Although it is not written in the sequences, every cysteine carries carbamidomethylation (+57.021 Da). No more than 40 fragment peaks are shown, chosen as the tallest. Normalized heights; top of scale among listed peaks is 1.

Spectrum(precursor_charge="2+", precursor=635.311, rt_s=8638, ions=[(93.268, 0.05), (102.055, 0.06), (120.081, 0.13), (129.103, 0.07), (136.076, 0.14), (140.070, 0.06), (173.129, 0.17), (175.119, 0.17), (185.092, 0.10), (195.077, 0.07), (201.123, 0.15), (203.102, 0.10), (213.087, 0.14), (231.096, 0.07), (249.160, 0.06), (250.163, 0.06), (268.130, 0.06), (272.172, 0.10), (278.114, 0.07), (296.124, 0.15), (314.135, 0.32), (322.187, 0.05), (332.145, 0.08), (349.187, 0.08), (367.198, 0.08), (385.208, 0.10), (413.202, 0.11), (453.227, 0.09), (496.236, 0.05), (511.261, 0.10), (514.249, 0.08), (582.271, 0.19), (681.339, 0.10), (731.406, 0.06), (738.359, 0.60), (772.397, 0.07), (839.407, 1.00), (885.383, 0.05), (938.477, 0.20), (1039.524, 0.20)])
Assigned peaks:
- 175.119: y1+ +R
- 322.187: y2+ +F
- 453.227: y3+ +M
- 582.271: y4+ +E
- 681.339: y5+ +V
- 738.359: y6+ +G
- 839.407: y7+ +T
- 938.477: y8+ +V
- 1039.524: y9+ +T
- 231.096: b2+ +ET
- 332.145: b3+ +T
- 511.261: y9-H2O++
- 213.087: b2-H2O+
- 314.135: b3-H2O+
- 413.202: b4-H2O+
- 514.249: b5-H2O+
- 102.055: a1+
- 203.102: a2+
- 173.129: internal-TV-CO
- 201.123: internal-TV
- 120.081: imm F
Plausible peptides: {"ETTVTGVEMFR": "99%"}
Molecular formula: C54H88N14O19S | Explained intensity: 73% | Backbone bonds with an ion: 9 of 10 | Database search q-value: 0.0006 | Order not shown by the fragments: E1-T2

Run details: Recorded for this sample: organism: Synechococcus; treatment: cyanophage infection. Proteins were digested with trypsin. Mass spectrometer: Q Exactive. Fragmentation method: HCD.